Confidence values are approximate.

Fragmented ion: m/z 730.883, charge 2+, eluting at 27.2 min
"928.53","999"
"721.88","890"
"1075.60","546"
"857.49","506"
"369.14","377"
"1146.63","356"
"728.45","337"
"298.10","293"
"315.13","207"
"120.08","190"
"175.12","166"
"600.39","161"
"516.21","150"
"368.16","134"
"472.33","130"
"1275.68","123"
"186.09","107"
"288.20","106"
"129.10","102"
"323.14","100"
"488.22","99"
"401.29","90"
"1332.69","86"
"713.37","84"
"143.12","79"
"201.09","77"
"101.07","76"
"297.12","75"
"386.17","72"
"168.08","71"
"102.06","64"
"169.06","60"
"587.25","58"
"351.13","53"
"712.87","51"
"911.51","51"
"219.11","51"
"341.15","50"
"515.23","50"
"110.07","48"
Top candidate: QGEAFAEQQALLR [99%]
Monoisotopic mass: 1459.7419 Da
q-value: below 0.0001
Protein: DsrE/DsrF-like family protein (C3Y92_11585, A0A4P6HKY6)
Precursor neutral mass: 1459.751 Da
Peaks accounted for:
mz,ion
175.12,y1
288.20,y2
401.29,y3
472.33,y4
600.39,y5
728.45,y6
857.49,y7
928.53,y8
1075.60,y9
1146.63,y10
1275.68,y11
1332.69,y12
186.09,b2
315.13,b3
386.17,b4
911.51,y8-NH3
168.08,b2-H2O
169.06,b2-NH3
297.12,b3-H2O
298.10,b3-NH3
368.16,b4-H2O
369.14,b4-NH3
515.23,b5-H2O
516.21,b5-NH3
587.25,b6-NH3
101.07,a1
721.88,precursor-H2O(2+)
201.09,int. EA
219.11,int. AF
102.06,imm. E
120.08,imm. F

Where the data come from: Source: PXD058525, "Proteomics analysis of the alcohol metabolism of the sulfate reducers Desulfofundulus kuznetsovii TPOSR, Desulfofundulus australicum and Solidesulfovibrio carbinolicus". Conditions of this sample: material: cells; genotype: wild type; treatment: electron donor: methanol; dose: 20 mM; medium: sulfate basal medium with cobalt and vitamin B12; time: mid-exponential phase. For digestion, trypsin was used. Run on Orbitrap Exploris 480, fragmented with HCD.